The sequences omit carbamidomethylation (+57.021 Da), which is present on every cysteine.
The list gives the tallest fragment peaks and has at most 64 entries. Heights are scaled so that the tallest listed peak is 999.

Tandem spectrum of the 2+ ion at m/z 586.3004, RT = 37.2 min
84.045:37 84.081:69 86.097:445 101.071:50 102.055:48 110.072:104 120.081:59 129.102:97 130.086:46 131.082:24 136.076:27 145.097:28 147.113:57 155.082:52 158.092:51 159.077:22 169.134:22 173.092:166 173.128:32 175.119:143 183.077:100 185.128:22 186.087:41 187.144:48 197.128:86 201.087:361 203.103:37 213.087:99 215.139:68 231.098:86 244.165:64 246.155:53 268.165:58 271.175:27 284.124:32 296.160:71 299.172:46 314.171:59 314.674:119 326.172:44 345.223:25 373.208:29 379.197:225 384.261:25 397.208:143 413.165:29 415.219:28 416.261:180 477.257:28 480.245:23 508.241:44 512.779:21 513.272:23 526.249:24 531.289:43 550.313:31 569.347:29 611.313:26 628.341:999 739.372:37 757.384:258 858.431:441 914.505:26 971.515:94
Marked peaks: 175.119 y1 +R | 246.155 y2 +A | 345.223 y3 +V | 416.261 y4 +A | 531.289 y5 +D | 628.341 y6 +P | 314.674 y6 2+ | 757.384 y7 +E | 379.197 y7 2+ | 858.431 y8 +T | 971.515 y9 +L | 201.087 b2 +EA | 314.171 b3 +L | 415.219 b4 +T | 158.092 y1-NH3 | 513.272 y5-H2O | 611.313 y6-NH3 | 739.372 y7-H2O | 477.257 y9-H2O 2+ | 512.779 y10-H2O 2+ | 183.077 b2-H2O | 296.160 b3-H2O | 397.208 b4-H2O | 526.249 b5-H2O | 102.055 a1 | 173.092 a2 | 185.128 internal AL | 187.144 internal LT-CO | 197.128 internal LT-H2O | 203.103 internal TE-CO | 213.087 internal PD | 215.139 internal LT | 231.098 internal TE | 284.124 internal PDA | 413.165 internal EPDA | 84.045 E-H2O immonium | 86.097 L/I immonium
Proposed peptide: EALTEPDAVAR [high, 99%]
Mods: none | Molecular formula: C49H82N14O19 | Monoisotopic mass: 1170.5881 Da | Error: -1.6 ppm | Bonds covered: 9 of 10 | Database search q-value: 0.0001 | Observed mass: 1170.586 Da

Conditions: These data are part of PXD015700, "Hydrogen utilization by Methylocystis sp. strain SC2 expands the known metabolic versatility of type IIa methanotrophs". Sample from Methylocystis hydrogenophila. The sample: strain: SC2; material: cells. Digest: trypsin. Instrument of acquisition: Q Exactive.